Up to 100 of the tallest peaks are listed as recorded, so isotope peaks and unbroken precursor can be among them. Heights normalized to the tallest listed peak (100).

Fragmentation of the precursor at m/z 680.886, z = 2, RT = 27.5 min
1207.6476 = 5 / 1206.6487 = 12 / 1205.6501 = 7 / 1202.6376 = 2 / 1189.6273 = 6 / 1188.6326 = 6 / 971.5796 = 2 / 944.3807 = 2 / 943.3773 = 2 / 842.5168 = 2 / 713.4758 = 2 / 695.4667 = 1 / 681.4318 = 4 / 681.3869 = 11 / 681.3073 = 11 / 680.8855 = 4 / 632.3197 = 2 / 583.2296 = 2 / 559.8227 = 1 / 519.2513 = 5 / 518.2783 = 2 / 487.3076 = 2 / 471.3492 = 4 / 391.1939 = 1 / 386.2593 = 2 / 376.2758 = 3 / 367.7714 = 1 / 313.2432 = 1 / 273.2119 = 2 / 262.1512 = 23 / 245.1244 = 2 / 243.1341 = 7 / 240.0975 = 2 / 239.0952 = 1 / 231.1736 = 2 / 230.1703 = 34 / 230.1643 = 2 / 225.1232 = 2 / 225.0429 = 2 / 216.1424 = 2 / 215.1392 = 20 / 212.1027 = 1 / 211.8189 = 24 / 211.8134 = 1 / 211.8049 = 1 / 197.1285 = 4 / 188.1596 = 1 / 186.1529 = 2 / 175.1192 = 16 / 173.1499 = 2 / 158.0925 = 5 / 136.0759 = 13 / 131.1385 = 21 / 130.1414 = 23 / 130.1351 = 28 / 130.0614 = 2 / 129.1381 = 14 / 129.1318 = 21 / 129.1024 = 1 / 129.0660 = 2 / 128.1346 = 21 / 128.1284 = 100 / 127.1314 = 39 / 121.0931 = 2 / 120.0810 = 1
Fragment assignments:
reporter ion 128.1284
reporter ion 127.1314
intact tag 230.1703
reporter ion 130.1351
reporter ion 130.1414
y2 262.1512
reporter ion 131.1385
reporter ion 129.1318
reporter ion 128.1346
a2 215.1392
y1 175.1192
reporter ion 129.1381
b2 243.1341
y1-NH3 158.0925
y4 519.2513
p^2+ 680.8855
intact tag 13C 231.1736
b2-H2O 225.1232
a2 13C 216.1424
y2-NH3 245.1244
b5 842.5168
b4 713.4758
b4-H2O 695.4667
y3 391.1939
y7^2+ 559.8227
Peptide: EILK[TMT6plex]EQESR - 99%
Modifications: a TMT 6/10/11-plex tag on K4
Calculated monoisotopic mass: 1359.7561 Da
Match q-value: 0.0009
Protein: Parkinson disease protein 7 homolog (Park7, Q99LX0)
Residues: 90-98
Taxon: Mus musculus
Measured neutral mass: 1359.757 Da
Residues the ladder does not order: E1-I2, L3-K4

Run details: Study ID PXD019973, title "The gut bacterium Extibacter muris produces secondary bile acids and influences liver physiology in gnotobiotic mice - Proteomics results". organism=Mus musculus. Sample conditions: material: liver. The peptides come from proteins digested with trypsin. Instrument | Q Exactive HF.